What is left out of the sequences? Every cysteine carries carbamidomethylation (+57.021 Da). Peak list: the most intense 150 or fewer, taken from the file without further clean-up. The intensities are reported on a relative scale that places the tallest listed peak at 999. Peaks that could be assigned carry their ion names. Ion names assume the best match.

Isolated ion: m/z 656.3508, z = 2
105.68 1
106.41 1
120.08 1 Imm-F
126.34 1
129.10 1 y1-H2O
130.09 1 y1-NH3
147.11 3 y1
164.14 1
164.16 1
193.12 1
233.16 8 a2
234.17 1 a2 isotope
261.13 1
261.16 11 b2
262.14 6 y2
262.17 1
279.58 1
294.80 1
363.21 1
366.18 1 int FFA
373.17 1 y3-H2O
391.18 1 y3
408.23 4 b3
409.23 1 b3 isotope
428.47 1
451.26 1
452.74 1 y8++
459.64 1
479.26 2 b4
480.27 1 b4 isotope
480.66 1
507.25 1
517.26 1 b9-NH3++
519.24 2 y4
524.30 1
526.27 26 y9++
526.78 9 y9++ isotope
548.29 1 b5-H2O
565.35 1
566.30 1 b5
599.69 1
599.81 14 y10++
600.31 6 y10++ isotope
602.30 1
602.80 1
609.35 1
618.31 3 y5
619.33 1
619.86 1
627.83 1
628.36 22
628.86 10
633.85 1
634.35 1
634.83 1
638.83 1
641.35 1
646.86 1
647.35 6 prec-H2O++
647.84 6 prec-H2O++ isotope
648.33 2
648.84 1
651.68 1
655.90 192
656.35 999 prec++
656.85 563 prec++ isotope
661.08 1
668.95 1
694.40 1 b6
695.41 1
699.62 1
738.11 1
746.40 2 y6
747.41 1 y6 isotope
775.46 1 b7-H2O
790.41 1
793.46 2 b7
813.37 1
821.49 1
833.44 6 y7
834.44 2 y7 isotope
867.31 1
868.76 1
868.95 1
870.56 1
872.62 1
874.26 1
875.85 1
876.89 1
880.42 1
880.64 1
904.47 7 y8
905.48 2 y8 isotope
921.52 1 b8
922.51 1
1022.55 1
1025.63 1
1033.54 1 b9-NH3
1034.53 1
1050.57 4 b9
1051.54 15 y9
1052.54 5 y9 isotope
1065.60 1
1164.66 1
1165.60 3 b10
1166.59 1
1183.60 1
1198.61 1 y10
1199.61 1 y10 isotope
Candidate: IFFASKVQEDK (prob. 99%)
Mods: none; Molecular formula: C61H94N14O18; Monoisotopic mass: 1310.6871 Da; Precursor mass error: -0.0 ppm; Share of listed intensity explained: 87%; Backbone bonds with an ion: 10 of 10; Order not shown by the fragments: none

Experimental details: Precursor fragmentation: HCD. These are synthetic peptides, not a digest.